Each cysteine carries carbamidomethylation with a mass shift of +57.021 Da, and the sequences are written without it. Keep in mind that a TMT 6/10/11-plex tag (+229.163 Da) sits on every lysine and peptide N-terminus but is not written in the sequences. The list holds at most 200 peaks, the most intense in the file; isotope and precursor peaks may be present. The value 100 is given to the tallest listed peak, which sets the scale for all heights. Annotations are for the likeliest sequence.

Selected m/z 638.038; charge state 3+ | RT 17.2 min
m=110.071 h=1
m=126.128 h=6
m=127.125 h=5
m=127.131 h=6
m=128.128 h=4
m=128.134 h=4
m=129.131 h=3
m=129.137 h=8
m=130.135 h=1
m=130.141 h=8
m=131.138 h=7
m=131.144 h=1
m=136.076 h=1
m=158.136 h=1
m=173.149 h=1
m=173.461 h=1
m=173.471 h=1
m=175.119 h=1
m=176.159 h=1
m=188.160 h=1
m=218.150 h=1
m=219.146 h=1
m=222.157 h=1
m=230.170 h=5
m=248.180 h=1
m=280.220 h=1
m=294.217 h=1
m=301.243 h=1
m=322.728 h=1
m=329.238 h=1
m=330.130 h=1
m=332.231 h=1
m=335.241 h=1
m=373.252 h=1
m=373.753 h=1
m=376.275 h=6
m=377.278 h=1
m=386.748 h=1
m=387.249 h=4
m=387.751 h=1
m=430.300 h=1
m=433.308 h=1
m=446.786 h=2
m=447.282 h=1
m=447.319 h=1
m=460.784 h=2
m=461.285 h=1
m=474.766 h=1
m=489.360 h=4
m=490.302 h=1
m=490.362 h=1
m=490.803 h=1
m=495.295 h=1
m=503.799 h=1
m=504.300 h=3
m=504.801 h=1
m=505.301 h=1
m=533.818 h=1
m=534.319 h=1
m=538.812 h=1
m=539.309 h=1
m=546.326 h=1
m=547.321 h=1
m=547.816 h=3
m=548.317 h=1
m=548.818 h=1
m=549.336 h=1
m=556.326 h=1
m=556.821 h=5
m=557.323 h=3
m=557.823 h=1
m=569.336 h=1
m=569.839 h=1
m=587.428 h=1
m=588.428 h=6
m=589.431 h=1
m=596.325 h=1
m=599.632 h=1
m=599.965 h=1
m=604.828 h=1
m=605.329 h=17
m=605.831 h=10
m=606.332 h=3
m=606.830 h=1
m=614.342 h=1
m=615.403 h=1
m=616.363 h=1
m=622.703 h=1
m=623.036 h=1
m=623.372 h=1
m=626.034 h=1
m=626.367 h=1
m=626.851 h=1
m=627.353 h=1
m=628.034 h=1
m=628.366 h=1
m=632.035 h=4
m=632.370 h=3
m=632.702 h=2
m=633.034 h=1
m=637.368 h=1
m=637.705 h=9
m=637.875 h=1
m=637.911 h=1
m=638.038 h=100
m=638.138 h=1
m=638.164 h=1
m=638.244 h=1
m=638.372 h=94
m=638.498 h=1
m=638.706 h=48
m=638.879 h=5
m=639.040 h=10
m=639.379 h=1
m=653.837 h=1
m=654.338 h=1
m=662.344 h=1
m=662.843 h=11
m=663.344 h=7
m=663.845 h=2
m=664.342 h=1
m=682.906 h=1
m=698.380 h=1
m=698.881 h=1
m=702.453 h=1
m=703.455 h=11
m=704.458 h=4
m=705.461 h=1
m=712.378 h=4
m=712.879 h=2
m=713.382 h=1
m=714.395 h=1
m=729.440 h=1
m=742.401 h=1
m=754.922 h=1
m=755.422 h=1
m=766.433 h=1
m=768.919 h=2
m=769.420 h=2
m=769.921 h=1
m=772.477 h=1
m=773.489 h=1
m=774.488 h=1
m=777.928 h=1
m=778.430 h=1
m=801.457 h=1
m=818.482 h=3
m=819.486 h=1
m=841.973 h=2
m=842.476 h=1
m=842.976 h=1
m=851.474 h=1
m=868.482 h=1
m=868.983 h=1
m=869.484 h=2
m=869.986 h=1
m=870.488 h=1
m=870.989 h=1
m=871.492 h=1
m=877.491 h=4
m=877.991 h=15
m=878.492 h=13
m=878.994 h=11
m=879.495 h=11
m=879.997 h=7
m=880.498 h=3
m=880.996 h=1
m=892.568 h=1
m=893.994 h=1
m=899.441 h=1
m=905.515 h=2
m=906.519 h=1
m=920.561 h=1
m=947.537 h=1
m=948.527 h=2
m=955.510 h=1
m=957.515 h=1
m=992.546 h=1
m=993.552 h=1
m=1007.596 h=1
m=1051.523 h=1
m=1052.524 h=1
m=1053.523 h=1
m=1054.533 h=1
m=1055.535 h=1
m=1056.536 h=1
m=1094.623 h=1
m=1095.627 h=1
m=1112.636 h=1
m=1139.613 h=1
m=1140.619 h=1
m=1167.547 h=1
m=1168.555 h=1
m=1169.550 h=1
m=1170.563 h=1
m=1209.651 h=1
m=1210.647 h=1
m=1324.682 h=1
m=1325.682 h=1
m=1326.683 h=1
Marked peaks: 126.128 reporter, 127.125 reporter, 127.131 reporter, 128.128 reporter, 128.134 reporter, 129.131 reporter, 129.137 reporter, 130.135 reporter, 130.141 reporter, 131.138 reporter, 131.144 reporter, 230.170 intact tag, 294.217 b1^2+, 322.728 b2^2+, 330.130 int. N(+0.98)DV, 376.275 y1, 377.278 y1 M+1, 387.249 b3^2+, 387.751 b3^2+ M+1, 460.784 b4^2+, 461.285 b4^2+ M+1, 489.360 y2, 490.362 y2 M+1, 495.295 b5-H2O^2+, 504.300 b5^2+, 504.801 b5^2+ M+1, 505.301 b5^2+ M+2, 538.812 b6-H2O^2+, 539.309 b6-H2O^2+ M+1, 547.816 b6^2+, 548.317 b6^2+ M+1, 548.818 b6^2+ M+2, 587.428 b1, 588.428 y3, 589.431 y3 M+1, 596.325 b7-H2O^2+, 605.329 b7^2+, 605.831 b7^2+ M+1, 606.332 b7^2+ M+2, 606.830 b7^2+ M+3, 632.035 prec-H2O^3+, 632.370 prec-H2O^3+ M+1, 632.702 prec-H2O^3+ M+2, 633.034 prec-H2O^3+ M+3, 638.038 prec^3+, 653.837 b8-H2O^2+, 654.338 b8-H2O^2+ M+1, 662.843 b8^2+, 663.344 b8^2+ M+1, 663.845 b8^2+ M+2, 664.342 b8^2+ M+3, 703.455 y4, 704.458 y4 M+1, 705.461 y4 M+2, 712.378 b9^2+, 712.879 b9^2+ M+1, 713.382 b9^2+ M+2, 768.919 b10^2+, 769.420 b10^2+ M+1, 769.921 b10^2+ M+2, 801.457 y5-NH3, 818.482 y5, 819.486 y5 M+1, 892.568 a4, 905.515 y6, 906.519 y6 M+1, 920.561 b4, 992.546 y7, 993.552 y7 M+1, 1007.596 b5, 1094.623 b6, 1095.627 b6 M+1, 1139.613 y8, 1140.619 y8 M+1, 1209.651 b7, 1210.647 b7 M+1, 1324.682 b8, 1325.682 y10, 1326.683 y10 M+1
Top hit: KGEFSSN(+0.98)DVIK
Confidence: 0.99
Modified residues: deamidation on N7
Theoretical neutral mass: 1911.0922 Da
Intensity explained: 50%
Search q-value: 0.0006
Source protein: 2,3-bisphosphoglycerate-independent phosphoglycerate mutase (CTHT_0016420, G0S293)
Position in protein: 93-103
Species: Chaetomium thermophilum
Measured neutral mass: 1911.092 Da
Residues whose order the peaks leave open: none

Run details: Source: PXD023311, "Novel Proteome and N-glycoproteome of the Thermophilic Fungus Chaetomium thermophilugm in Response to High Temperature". The sample was prepared from Thermochaetoides thermophila. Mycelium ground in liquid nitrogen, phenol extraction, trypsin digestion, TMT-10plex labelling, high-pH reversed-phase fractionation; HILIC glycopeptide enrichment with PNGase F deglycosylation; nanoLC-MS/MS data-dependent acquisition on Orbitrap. Experimental condition: strain: CGMCC 3.17990; material: mycelium; medium: CCM medium; time: 3 days growth; temperature: 30, 50 and 55 °C mixed in one TMT set; fraction: 15. Enzymatic digestion was performed using trypsin. Fragmentation by HCD; spectra measured on Q Exactive Plus.